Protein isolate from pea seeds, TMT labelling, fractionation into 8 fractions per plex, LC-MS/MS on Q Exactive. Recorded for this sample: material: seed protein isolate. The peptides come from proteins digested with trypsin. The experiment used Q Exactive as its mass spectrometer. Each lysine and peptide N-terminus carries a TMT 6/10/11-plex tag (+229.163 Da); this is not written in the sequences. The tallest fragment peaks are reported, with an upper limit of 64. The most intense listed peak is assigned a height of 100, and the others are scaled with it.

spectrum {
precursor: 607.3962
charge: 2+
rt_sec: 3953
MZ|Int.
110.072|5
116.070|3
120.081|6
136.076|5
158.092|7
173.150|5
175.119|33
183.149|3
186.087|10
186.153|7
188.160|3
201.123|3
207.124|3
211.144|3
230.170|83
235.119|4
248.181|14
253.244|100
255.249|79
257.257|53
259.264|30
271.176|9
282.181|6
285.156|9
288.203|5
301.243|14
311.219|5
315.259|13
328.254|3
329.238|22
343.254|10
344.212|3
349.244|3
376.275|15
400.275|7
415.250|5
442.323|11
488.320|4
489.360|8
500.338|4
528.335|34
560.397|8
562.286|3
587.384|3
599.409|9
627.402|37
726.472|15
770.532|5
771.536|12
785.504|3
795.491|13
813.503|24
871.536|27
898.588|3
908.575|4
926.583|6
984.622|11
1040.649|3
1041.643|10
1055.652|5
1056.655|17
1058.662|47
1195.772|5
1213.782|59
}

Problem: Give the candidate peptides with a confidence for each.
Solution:
- IGQVVSLLR: firm

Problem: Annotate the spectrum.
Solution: 158.09 [y(1)-NH3], 175.12 [y(1)], 230.17 [cleaved tag], 271.18 [y(2)-NH3], 285.16 [internal GQV], 288.20 [y(2)], 315.26 [a(1)], 343.25 [b(1)], 400.28 [b(2)], 488.32 [y(4)], 500.34 [a(3)], 528.34 [b(3)], 587.38 [y(5)], 599.41 [a(4)], 627.40 [b(4)], 726.47 [b(5)], 785.50 [a(6)], 795.49 [b(6)-H2O], 813.50 [b(6)], 871.54 [y(8)], 898.59 [a(7)], 908.58 [b(7)-H2O], 926.58 [b(7)], 1213.78 [prec]